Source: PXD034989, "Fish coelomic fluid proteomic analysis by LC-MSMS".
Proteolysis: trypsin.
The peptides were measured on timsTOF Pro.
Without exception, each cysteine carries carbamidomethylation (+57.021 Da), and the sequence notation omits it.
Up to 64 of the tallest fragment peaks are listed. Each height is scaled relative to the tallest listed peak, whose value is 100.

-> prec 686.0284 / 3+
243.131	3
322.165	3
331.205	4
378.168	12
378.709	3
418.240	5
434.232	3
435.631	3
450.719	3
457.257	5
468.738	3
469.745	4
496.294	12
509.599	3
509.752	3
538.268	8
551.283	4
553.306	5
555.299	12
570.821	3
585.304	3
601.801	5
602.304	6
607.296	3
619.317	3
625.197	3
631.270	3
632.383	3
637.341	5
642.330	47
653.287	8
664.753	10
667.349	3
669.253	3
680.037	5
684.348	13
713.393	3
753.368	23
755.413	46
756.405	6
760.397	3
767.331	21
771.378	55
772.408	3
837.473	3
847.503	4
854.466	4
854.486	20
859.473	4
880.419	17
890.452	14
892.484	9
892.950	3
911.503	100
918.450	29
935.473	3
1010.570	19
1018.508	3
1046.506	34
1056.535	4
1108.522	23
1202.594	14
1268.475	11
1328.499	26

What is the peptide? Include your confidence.
RPLEGMSFQVGVLSHSGVR
Probability: 99%
Other candidates: none close

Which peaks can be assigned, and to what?
m/z 911.503: y9
m/z 771.378: b7
m/z 642.330: y6
m/z 755.413: y7
m/z 1046.506: b9
m/z 918.450: b8
m/z 753.368: b7-H2O
m/z 854.486: y8
m/z 1010.570: y10
m/z 1202.594: b11
m/z 890.452: a8
m/z 684.348: b6
m/z 555.299: y5
m/z 538.268: y5-NH3
m/z 602.304: b11++ M+1
m/z 418.240: y4
m/z 553.306: b5
m/z 601.801: b11++
m/z 331.205: y3
m/z 1018.508: a9
m/z 892.950: y17-H2O++
m/z 450.719: b8-H2O++
Another precursor seems to contribute: YVDILNDYAER, charge 2, m/z 685.83; its peaks: b3 378.168, y5 653.287, y6 767.331, y7 880.419, y9 1108.522